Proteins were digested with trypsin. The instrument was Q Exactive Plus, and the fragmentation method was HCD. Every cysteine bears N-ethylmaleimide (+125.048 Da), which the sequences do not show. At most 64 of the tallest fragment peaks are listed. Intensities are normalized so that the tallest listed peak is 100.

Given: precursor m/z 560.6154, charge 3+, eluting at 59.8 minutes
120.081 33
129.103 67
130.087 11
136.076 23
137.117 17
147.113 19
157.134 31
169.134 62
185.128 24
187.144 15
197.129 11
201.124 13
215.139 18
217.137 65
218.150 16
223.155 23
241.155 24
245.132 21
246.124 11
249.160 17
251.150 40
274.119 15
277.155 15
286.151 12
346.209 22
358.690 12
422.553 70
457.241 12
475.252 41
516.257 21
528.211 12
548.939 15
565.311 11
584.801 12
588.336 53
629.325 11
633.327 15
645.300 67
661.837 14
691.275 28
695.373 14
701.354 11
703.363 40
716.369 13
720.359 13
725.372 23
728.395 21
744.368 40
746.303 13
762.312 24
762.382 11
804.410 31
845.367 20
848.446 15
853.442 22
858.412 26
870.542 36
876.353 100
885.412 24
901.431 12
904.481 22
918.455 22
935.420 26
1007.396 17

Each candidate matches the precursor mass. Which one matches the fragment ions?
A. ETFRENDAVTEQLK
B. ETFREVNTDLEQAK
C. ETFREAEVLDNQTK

Select B (ETFREVNTDLEQAK).

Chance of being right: 0.99
Labelled peaks: 147.113: y1; 218.150: y2; 346.209: y3; 475.252: y4; 588.336: y5; 703.363: y6; 804.410: y7; 918.455: y8; 725.372: y12++; 762.382: b6; 129.103: y1-H2O; 130.087: y1-NH3; 201.124: y2-NH3; 457.241: y4-H2O; 901.431: y8-NH3; 716.369: y12-H2O++; 516.257: b4-H2O; 645.300: b5-H2O; 744.368: b6-H2O; 858.412: b7-H2O; 120.081: immonium F